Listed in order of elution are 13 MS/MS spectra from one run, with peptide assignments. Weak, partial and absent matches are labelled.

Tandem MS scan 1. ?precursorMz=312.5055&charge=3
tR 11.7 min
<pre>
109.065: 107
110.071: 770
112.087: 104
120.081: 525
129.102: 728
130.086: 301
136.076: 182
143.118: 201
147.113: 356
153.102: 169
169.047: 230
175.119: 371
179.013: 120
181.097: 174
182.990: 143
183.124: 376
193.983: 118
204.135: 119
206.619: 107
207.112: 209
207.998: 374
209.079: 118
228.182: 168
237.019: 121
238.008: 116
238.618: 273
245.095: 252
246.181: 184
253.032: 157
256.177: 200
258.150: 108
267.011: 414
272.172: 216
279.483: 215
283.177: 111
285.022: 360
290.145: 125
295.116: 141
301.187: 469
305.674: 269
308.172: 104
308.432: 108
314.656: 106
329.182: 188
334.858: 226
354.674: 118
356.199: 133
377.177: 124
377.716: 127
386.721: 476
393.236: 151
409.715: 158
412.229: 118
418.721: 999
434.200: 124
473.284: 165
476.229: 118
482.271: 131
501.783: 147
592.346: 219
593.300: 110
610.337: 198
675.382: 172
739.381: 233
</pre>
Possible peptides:
- VPM[Oxidation]YKPGK (secure)
Molecular formula: C43H70N10O11S
Precursor error: +0.0 ppm
Share of listed intensity explained: 31%
Backbone bonds with an ion: 6 of 7
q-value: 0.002
Observed mass: 934.495 Da
Stretches of unproven order: Y4-K5
Fragment ions:
* 147.113 = y(1)
* 204.135 = y(2)
* 301.187 = y(3)
* 592.346 = y(5)
* 739.381 = y(6)
* 418.721 = y(7)^2
* 279.483 = y(7)^3
* 129.102 = y(1)-18
* 130.086 = y(1)-17
* 283.177 = y(3)-18
* 675.382 = y(6)-64
* 386.721 = y(7)-64^2
* 136.076 = Imm-Y

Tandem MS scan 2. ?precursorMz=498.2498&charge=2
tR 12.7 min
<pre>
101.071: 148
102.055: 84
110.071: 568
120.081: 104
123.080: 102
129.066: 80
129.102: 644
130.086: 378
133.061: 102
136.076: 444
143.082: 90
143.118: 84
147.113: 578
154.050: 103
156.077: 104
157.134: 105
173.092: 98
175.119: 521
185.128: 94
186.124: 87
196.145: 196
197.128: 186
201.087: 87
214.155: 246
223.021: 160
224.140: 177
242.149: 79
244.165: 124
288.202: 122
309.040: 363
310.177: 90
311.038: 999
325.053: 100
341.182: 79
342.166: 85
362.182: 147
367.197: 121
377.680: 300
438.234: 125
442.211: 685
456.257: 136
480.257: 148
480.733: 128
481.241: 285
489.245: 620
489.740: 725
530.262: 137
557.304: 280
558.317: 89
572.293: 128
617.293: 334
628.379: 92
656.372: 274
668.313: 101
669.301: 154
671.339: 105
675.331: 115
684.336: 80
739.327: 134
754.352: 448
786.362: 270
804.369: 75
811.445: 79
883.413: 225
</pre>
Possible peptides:
- QLHSYGYK (secure)
Molecular formula: C46H66N12O13
Precursor error: -2.2 ppm
Share of listed intensity explained: 45%
Backbone bonds with an ion: 6 of 7
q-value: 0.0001
Observed mass: 994.485 Da
Stretches of unproven order: Q1-L2
Fragment ions:
* 147.113 = y(1)
* 310.177 = y(2)
* 367.197 = y(3)
* 530.262 = y(4)
* 617.293 = y(5)
* 754.352 = y(6)
* 377.680 = y(6)^2
* 242.149 = b(2)
* 129.102 = y(1)-18
* 130.086 = y(1)-17
* 224.140 = b(2)-18
* 362.182 = b(3)-17
* 668.313 = b(6)-18
* 669.301 = b(6)-17
* 101.071 = a(1)
* 214.155 = a(2)
* 489.245 = p-18^2
* 489.740 = p-17^2
* 110.071 = Imm-H
* 136.076 = Imm-Y

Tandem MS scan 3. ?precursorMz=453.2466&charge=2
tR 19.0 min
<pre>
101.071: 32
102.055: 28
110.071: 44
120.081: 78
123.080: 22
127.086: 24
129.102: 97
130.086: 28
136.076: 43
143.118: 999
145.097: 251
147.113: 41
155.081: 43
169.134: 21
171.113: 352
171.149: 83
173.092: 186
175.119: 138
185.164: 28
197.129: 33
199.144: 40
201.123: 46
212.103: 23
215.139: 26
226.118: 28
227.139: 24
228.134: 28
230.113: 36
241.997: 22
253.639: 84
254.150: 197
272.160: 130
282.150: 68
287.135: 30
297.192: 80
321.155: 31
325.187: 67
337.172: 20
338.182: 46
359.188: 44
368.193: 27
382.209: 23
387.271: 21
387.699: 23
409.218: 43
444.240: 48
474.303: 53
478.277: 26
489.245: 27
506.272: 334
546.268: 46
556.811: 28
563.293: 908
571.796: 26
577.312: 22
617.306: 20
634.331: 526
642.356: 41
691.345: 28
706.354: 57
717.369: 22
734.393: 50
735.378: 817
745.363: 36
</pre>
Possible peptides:
- TLGAQM[Oxidation]LR (favoured)
Observed mass: 904.479 Da
Fragment ions:
* 175.119 = y(1)
* 563.293 = y(4)
* 282.150 = y(4)^2
* 634.331 = y(5)
* 691.345 = y(6)
* 215.139 = b(2)
* 272.160 = b(3)
* 546.268 = y(4)-17
* 617.306 = y(5)-17
* 197.129 = b(2)-18
* 254.150 = b(3)-18
* 325.187 = b(4)-18
* 444.240 = p-18^2
* 101.071 = Imm-Q

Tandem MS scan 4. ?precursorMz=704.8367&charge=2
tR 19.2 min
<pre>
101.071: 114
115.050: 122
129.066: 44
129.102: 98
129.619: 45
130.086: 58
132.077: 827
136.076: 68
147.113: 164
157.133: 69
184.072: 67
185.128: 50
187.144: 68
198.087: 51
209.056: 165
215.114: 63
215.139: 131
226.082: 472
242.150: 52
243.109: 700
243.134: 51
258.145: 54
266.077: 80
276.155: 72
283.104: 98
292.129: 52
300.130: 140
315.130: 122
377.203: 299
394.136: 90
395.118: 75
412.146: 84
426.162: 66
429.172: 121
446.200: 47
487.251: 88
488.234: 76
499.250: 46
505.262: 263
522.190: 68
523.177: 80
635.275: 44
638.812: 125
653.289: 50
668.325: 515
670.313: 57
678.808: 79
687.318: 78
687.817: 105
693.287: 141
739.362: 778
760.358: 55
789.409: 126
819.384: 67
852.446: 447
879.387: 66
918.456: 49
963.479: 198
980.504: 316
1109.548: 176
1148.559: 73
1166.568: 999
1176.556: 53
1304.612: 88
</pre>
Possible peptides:
- NQGEQLAYQTEK (secure)
Molecular formula: C59H93N17O23
Precursor error: -3.0 ppm
Share of listed intensity explained: 70%
Backbone bonds with an ion: 10 of 11
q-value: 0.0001
Protein match: Chaperone protein DnaK (dnaK, D6B9T4)
Observed mass: 1407.659 Da
Stretches of unproven order: N1-Q2
Fragment ions:
* 147.113 = y(1)
* 276.155 = y(2)
* 377.203 = y(3)
* 505.262 = y(4)
* 668.325 = y(5)
* 739.362 = y(6)
* 852.446 = y(7)
* 980.504 = y(8)
* 1109.548 = y(9)
* 1166.568 = y(10)
* 243.109 = b(2)
* 300.130 = b(3)
* 429.172 = b(4)
* 670.313 = b(6)
* 129.102 = y(1)-18
* 130.086 = y(1)-17
* 258.145 = y(2)-18
* 487.251 = y(4)-18
* 488.234 = y(4)-17
* 963.479 = y(8)-17
* 1148.559 = y(10)-18
* 638.812 = y(11)-18^2
* 226.082 = b(2)-17
* 283.104 = b(3)-17
* 412.146 = b(4)-17
* 653.289 = b(6)-17
* 215.114 = a(2)
* 157.133 = int LA-28
* 185.128 = int LA
* 242.150 = int QL
* 292.129 = int YQ
* 315.130 = int QGE
* 101.071 = Imm-Q
* 136.076 = Imm-Y

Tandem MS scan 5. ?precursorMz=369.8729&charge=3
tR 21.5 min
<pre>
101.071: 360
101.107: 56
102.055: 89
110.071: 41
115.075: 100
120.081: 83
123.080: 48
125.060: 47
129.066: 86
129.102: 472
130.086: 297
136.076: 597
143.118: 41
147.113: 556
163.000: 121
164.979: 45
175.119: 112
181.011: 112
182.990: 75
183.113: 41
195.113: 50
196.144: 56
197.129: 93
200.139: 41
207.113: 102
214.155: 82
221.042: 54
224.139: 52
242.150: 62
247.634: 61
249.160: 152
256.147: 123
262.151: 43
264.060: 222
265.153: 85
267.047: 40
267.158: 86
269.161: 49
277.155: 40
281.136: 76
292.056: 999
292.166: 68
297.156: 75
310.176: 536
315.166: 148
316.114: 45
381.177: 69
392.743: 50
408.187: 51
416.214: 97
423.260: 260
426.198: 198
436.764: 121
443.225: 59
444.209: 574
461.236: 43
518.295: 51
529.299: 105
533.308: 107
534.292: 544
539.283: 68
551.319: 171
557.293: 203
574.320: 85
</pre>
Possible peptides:
- KADEIQIYK (secure)
Molecular formula: C50H82N12O16
Precursor error: -0.3 ppm
Share of listed intensity explained: 64%
Backbone bonds with an ion: 7 of 8
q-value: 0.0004
Observed mass: 1106.597 Da
Stretches of unproven order: K1-A2
Fragment ions:
* 147.113 = y(1)
* 310.176 = y(2)
* 423.260 = y(3)
* 551.319 = y(4)
* 265.153 = y(6)^3
* 200.139 = b(2)
* 315.166 = b(3)
* 444.209 = b(4)
* 557.293 = b(5)
* 129.102 = y(1)-18
* 130.086 = y(1)-17
* 292.166 = y(2)-18
* 533.308 = y(4)-18
* 534.292 = y(4)-17
* 183.113 = b(2)-17
* 297.156 = b(3)-18
* 426.198 = b(4)-18
* 539.283 = b(5)-18
* 101.107 = a(1)
* 416.214 = a(4)
* 529.299 = a(5)
* 214.155 = int IQ-28
* 242.150 = int IQ
* 249.160 = int IY-28
* 277.155 = int IY
* 316.114 = int ADE
* 518.295 = int IQIY
* 101.071 = Imm-Q
* 102.055 = Imm-E
* 136.076 = Imm-Y

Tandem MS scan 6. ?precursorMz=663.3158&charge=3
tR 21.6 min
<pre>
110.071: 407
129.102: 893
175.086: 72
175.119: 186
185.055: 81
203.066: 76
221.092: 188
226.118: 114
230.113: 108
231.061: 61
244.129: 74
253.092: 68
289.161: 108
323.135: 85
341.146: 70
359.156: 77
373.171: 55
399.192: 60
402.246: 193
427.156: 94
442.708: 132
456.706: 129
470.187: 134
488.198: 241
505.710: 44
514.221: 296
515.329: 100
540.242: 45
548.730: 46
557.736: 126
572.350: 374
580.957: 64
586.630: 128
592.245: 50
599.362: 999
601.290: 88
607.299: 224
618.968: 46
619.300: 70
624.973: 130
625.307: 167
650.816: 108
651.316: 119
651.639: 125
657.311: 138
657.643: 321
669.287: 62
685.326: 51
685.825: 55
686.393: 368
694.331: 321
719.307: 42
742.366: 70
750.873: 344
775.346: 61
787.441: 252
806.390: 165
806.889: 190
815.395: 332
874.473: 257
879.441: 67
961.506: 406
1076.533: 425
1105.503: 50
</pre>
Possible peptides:
- DDKEISSHDSSTNGLINR (secure)
Molecular formula: C79H130N26O34
Precursor error: +0.7 ppm
Share of listed intensity explained: 70%
Backbone bonds with an ion: 17 of 17
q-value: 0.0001
Observed mass: 1986.926 Da
Stretches of unproven order: none
Fragment ions:
* 175.119 = y(1)
* 289.161 = y(2)
* 402.246 = y(3)
* 515.329 = y(4)
* 572.350 = y(5)
* 686.393 = y(6)
* 787.441 = y(7)
* 874.473 = y(8)
* 961.506 = y(9)
* 1076.533 = y(10)
* 607.299 = y(11)^2
* 650.816 = y(12)^2
* 694.331 = y(13)^2
* 750.873 = y(14)^2
* 815.395 = y(15)^2
* 879.441 = y(16)^2
* 586.630 = y(16)^3
* 624.973 = y(17)^3
* 231.061 = b(2)
* 359.156 = b(3)
* 488.198 = b(4)
* 775.346 = b(7)
* 456.706 = b(8)^2
* 514.221 = b(9)^2
* 557.736 = b(10)^2
* 685.326 = y(13)-18^2
* 742.366 = y(14)-17^2
* 806.390 = y(15)-18^2
* 341.146 = b(3)-18
* 470.187 = b(4)-18
* 505.710 = b(9)-17^2
* 548.730 = b(10)-18^2
* 592.245 = b(11)-18^2
* 203.066 = a(2)
* 657.311 = p-18^3
* 657.643 = p-17^3
* 244.129 = int DK
* 253.092 = int HD
* 373.171 = int DKE
* 427.156 = int SSHD
* 110.071 = Imm-H
* 625.307 = y(17)^3 M+1
* 651.316 = y(12)^2 M+1
* 685.825 = y(13)-18^2 M+1
* 806.889 = y(15)-18^2 M+1

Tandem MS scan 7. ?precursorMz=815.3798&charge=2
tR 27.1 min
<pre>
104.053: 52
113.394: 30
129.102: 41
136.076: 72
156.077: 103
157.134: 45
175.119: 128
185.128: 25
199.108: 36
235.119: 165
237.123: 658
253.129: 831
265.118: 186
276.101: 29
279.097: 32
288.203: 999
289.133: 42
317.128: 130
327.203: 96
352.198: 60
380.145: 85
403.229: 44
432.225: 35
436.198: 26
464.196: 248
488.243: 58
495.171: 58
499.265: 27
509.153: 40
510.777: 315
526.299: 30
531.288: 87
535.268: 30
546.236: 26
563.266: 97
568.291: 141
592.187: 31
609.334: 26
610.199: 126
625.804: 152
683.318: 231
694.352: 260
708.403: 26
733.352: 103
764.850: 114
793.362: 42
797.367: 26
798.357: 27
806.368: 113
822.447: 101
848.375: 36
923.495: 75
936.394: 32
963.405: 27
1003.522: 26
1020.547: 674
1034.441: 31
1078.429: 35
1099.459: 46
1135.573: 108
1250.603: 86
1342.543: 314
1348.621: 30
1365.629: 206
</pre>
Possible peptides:
- TYDDDPTKYQDLR (probable)
Molecular formula: C70H104N18O27
Precursor error: +8.1 ppm
Share of listed intensity explained: 70%
Backbone bonds with an ion: 12 of 12
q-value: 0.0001
Observed mass: 1628.745 Da
Stretches of unproven order: none
Fragment ions:
* 175.119 = y(1)
* 288.203 = y(2)
* 403.229 = y(3)
* 531.288 = y(4)
* 694.352 = y(5)
* 822.447 = y(6)
* 923.495 = y(7)
* 1020.547 = y(8)
* 510.777 = y(8)^2
* 1135.573 = y(9)
* 568.291 = y(9)^2
* 1250.603 = y(10)
* 625.804 = y(10)^2
* 1365.629 = y(11)
* 683.318 = y(11)^2
* 764.850 = y(12)^2
* 265.118 = b(2)
* 380.145 = b(3)
* 495.171 = b(4)
* 610.199 = b(5)
* 936.394 = b(8)
* 1099.459 = b(9)
* 1342.543 = b(11)
* 1003.522 = y(8)-17
* 592.187 = b(5)-18
* 237.123 = a(2)
* 806.368 = p-18^2
* 199.108 = int PT
* 279.097 = int YD
* 327.203 = int PTK
* 509.153 = int YDDD
* 733.352 = int PTKYQD
* 136.076 = Imm-Y

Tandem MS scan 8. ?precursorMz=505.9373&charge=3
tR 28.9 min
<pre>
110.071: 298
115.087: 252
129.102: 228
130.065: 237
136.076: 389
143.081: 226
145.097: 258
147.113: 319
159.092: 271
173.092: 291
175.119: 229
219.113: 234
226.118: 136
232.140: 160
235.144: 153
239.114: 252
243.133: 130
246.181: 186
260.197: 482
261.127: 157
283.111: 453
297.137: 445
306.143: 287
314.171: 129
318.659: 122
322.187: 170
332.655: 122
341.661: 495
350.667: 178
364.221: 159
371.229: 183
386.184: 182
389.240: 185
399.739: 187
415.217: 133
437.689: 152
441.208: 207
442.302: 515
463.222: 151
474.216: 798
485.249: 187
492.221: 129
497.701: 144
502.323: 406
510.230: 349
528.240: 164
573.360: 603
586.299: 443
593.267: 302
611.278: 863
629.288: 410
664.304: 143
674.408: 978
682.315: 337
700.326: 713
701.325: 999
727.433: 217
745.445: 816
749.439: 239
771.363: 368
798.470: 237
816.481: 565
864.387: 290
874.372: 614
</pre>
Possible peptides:
- HTTTSTAAATALELK (secure)
Molecular formula: C64H110N18O24
Precursor error: -2.6 ppm
Share of listed intensity explained: 59%
Backbone bonds with an ion: 12 of 14
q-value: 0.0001
Observed mass: 1514.790 Da
Stretches of unproven order: H1-T2
Fragment ions:
* 147.113 = y(1)
* 260.197 = y(2)
* 389.240 = y(3)
* 502.323 = y(4)
* 573.360 = y(5)
* 674.408 = y(6)
* 745.445 = y(7)
* 816.481 = y(8)
* 239.114 = b(2)
* 441.208 = b(4)
* 528.240 = b(5)
* 629.288 = b(6)
* 700.326 = b(7)
* 350.667 = b(7)^2
* 771.363 = b(8)
* 386.184 = b(8)^2
* 129.102 = y(1)-18
* 371.229 = y(3)-18
* 727.433 = y(7)-18
* 364.221 = y(7)-18^2
* 798.470 = y(8)-18
* 399.739 = y(8)-18^2
* 510.230 = b(5)-18
* 611.278 = b(6)-18
* 306.143 = b(6)-18^2
* 682.315 = b(7)-18
* 341.661 = b(7)-18^2
* 463.222 = b(10)-18^2
* 115.087 = int AA-28
* 143.081 = int AA
* 145.097 = int TA-28
* 173.092 = int TA
* 243.133 = int LE
* 314.171 = int ALE
* 415.217 = int TALE
* 110.071 = Imm-H

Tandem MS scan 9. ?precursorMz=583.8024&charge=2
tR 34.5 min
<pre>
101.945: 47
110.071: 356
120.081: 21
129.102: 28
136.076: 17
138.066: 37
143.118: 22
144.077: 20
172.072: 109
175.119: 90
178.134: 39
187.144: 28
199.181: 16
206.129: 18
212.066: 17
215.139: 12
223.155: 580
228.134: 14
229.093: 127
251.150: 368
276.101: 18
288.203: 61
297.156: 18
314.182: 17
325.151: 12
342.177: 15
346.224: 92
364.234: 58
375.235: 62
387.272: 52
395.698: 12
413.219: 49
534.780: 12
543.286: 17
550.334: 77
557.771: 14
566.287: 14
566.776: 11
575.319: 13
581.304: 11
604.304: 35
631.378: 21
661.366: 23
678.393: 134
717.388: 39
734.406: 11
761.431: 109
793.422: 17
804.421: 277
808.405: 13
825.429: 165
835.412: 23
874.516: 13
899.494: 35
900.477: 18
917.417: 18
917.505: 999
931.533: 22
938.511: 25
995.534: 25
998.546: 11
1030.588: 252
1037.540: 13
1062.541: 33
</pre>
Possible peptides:
- NGGIM[Oxidation]QYVLR (secure)
Molecular formula: C50H83N15O15S
Precursor error: -1.0 ppm
Share of listed intensity explained: 24%
Backbone bonds with an ion: 8 of 9
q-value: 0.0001
Protein match: Aconitate hydratase (acnA, A0ABY3H1X5)
Observed mass: 1165.590 Da
Stretches of unproven order: N1-G2
Fragment ions:
* 175.119 = y(1)
* 288.203 = y(2)
* 387.272 = y(3)
* 550.334 = y(4)
* 678.393 = y(5)
* 825.429 = y(6)
* 413.219 = y(6)^2
* 938.511 = y(7)
* 995.534 = y(8)
* 172.072 = b(2)
* 229.093 = b(3)
* 342.177 = b(4)
* 661.366 = y(5)-17
* 761.431 = y(6)-64
* 808.405 = y(6)-17
* 874.516 = y(7)-64
* 931.533 = y(8)-64
* 212.066 = b(3)-17
* 325.151 = b(4)-17
* 144.077 = a(2)
* 314.182 = a(4)
* 228.134 = int GGI
* 136.076 = Imm-Y
Further peaks fit a co-eluting peptide: HIISINDLSR, charge 2, m/z 584.33; its peaks: b(2) 251.150, b(3) 364.234, y(3) 375.235, y(5) 604.304, y(6) 717.388, b(7) 793.422, y(7) 804.421, y(8) 917.505, y(9) 1030.588

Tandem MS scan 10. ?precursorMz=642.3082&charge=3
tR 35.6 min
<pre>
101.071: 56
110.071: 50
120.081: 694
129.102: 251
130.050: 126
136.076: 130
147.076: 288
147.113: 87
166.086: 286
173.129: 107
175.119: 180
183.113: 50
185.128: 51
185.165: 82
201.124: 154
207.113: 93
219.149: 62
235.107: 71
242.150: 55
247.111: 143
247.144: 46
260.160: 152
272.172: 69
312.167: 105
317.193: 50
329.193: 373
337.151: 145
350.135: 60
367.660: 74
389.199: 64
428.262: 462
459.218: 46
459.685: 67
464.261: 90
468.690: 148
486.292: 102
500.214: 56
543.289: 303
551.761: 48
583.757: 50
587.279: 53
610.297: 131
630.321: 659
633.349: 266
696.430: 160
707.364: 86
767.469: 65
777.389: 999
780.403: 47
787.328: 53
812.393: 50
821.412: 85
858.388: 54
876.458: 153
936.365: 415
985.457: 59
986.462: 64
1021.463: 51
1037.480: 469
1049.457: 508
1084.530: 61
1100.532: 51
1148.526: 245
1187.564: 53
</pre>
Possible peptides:
- KTNDQM[Oxidation]SDLVFSDVPGR (secure)
Molecular formula: C80H129N23O30S
Precursor error: +1.6 ppm
Share of listed intensity explained: 60%
Backbone bonds with an ion: 11 of 16
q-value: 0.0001
Protein match: CRP-like cAMP-activated global transcriptional regulator (C0Q91_14490, A0A2A2UH97)
Observed mass: 1923.903 Da
Stretches of unproven order: K1-D4, S7-D8, P15-G16
Fragment ions:
* 175.119 = y(1)
* 329.193 = y(3)
* 428.262 = y(4)
* 543.289 = y(5)
* 630.321 = y(6)
* 777.389 = y(7)
* 389.199 = y(7)^2
* 876.458 = y(8)
* 459.218 = b(4)
* 587.279 = b(5)
* 367.660 = b(6)^2
* 936.365 = b(8)
* 468.690 = b(8)^2
* 1049.457 = b(9)
* 1148.526 = b(10)
* 312.167 = y(3)-17
* 459.685 = b(8)-18^2
* 985.457 = b(9)-64
* 1084.530 = b(10)-64
* 1021.463 = a(9)
* 207.113 = int FS-28
* 219.149 = int VF-28
* 235.107 = int FS
* 247.144 = int VF
* 350.135 = int FSD
* 101.071 = Imm-Q
* 120.081 = Imm-F
* 986.462 = b(9)-64 M+1

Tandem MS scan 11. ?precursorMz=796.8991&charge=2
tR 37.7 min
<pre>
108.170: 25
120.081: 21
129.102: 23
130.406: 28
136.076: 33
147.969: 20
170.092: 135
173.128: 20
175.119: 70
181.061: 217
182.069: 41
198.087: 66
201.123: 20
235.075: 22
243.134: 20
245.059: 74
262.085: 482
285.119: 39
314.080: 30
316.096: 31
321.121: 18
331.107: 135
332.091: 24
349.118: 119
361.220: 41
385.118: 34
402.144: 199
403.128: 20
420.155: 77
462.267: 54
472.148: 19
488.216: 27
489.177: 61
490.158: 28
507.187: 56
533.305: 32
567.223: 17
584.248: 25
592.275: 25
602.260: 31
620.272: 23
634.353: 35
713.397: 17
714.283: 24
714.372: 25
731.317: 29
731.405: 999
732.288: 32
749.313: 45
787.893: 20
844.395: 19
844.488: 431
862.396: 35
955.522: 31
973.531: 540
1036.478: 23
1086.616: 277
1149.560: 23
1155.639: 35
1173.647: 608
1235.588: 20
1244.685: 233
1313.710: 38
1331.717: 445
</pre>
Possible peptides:
- NM[Oxidation]SASLELPTATSVR (secure)
Molecular formula: C65H113N19O25S
Precursor error: -2.5 ppm
Share of listed intensity explained: 87%
Backbone bonds with an ion: 12 of 14
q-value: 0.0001
Protein match: Multifunctional 2-oxoglutarate metabolism enzyme (kgd, A0AA37FC62)
Observed mass: 1591.784 Da
Stretches of unproven order: N1-M2, S13-V14
Fragment ions:
* 175.119 = y(1)
* 361.220 = y(3)
* 462.267 = y(4)
* 533.305 = y(5)
* 634.353 = y(6)
* 731.405 = y(7)
* 844.488 = y(8)
* 973.531 = y(9)
* 1086.616 = y(10)
* 1173.647 = y(11)
* 1244.685 = y(12)
* 1331.717 = y(13)
* 262.085 = b(2)
* 349.118 = b(3)
* 420.155 = b(4)
* 507.187 = b(5)
* 620.272 = b(6)
* 749.313 = b(7)
* 862.396 = b(8)
* 713.397 = y(7)-18
* 714.372 = y(7)-17
* 955.522 = y(9)-18
* 1155.639 = y(11)-18
* 1313.710 = y(13)-18
* 198.087 = b(2)-64
* 245.059 = b(2)-17
* 285.119 = b(3)-64
* 331.107 = b(3)-18
* 332.091 = b(3)-17
* 402.144 = b(4)-18
* 403.128 = b(4)-17
* 489.177 = b(5)-18
* 490.158 = b(5)-17
* 602.260 = b(6)-18
* 732.288 = b(7)-17
* 844.395 = b(8)-18
* 321.121 = a(3)
* 592.275 = a(6)
* 787.893 = p-18^2
* 173.128 = int SL-28
* 201.123 = int SL
* 235.075 = int M[Oxidation]S
* 243.134 = int LE

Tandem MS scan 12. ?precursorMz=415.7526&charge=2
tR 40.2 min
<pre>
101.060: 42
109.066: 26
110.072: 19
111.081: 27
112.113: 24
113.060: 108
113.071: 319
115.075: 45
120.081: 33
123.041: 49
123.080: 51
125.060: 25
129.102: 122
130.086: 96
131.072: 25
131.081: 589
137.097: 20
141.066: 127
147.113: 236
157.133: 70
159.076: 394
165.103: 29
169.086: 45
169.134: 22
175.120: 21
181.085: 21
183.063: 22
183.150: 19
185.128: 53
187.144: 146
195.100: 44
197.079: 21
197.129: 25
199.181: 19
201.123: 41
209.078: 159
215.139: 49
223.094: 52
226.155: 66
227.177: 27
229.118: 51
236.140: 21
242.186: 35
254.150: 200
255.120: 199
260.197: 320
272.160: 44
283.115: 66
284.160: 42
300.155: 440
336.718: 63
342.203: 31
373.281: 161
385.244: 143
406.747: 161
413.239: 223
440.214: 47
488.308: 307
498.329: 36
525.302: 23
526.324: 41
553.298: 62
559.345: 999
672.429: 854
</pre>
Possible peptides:
- GTLADILK (secure)
Molecular formula: C37H67N9O12
Precursor error: -0.3 ppm
Share of listed intensity explained: 76%
Backbone bonds with an ion: 6 of 7
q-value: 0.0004
Observed mass: 829.491 Da
Stretches of unproven order: G1-T2
Fragment ions:
* 147.113 = y(1)
* 260.197 = y(2)
* 373.281 = y(3)
* 488.308 = y(4)
* 559.345 = y(5)
* 672.429 = y(6)
* 336.718 = y(6)^2
* 159.076 = b(2)
* 272.160 = b(3)
* 129.102 = y(1)-18
* 130.086 = y(1)-17
* 242.186 = y(2)-18
* 141.066 = b(2)-18
* 254.150 = b(3)-18
* 440.214 = b(5)-18
* 553.298 = b(6)-18
* 131.081 = a(2)
* 406.747 = p-18^2
* 157.133 = int LA-28
* 185.128 = int LA
* 187.144 = int TL-28
* 197.129 = int TL-18
* 199.181 = int IL-28
* 201.123 = int DI-28
* 215.139 = int TL
* 227.177 = int IL
* 229.118 = int DI
* 300.155 = int LAD
* 342.203 = int DIL
* 413.239 = int LADI

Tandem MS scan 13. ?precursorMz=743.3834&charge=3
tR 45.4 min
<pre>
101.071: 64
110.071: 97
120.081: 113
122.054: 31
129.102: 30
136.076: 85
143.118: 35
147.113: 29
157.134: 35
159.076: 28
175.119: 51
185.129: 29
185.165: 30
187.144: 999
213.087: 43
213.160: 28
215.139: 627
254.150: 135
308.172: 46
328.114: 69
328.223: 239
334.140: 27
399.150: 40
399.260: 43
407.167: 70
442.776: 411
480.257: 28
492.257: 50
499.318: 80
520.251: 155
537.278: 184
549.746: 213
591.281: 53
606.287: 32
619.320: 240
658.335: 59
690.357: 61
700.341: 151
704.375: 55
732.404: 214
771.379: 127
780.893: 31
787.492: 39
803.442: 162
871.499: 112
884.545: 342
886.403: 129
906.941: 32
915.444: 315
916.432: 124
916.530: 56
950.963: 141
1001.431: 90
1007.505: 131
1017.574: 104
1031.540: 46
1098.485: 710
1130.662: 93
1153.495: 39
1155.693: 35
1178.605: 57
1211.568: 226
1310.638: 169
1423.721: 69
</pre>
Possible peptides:
- TLLAPGDHLVIPDDAYGGTFR (secure)
Molecular formula: C101H154N26O31
Precursor error: +0.5 ppm
Share of listed intensity explained: 71%
Backbone bonds with an ion: 15 of 20
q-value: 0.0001
Observed mass: 2227.128 Da
Stretches of unproven order: T1-L2, P5-D7, G18-F20
Fragment ions:
* 175.119 = y(1)
* 480.257 = y(4)
* 537.278 = y(5)
* 700.341 = y(6)
* 771.379 = y(7)
* 886.403 = y(8)
* 1001.431 = y(9)
* 1098.485 = y(10)
* 549.746 = y(10)^2
* 1211.568 = y(11)
* 606.287 = y(11)^2
* 1310.638 = y(12)
* 1423.721 = y(13)
* 780.893 = y(14)^2
* 915.444 = y(17)^2
* 950.963 = y(18)^2
* 1007.505 = y(19)^2
* 215.139 = b(2)
* 328.223 = b(3)
* 399.260 = b(4)
* 1017.574 = b(10)
* 1130.662 = b(11)
* 520.251 = y(5)-17
* 187.144 = a(2)
* 157.134 = int LA-28
* 159.076 = int GT
* 185.129 = int LA
* 185.165 = int LV-28
* 213.087 = int PD
* 213.160 = int LV
* 328.114 = int PDD
* 399.150 = int PDDA
* 407.167 = int PGDH
* 619.320 = int PGDHLV
* 110.071 = Imm-H
* 120.081 = Imm-F
* 136.076 = Imm-Y

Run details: The peptides result from digestion with trypsin. Setup: Orbitrap Exploris 480, HCD.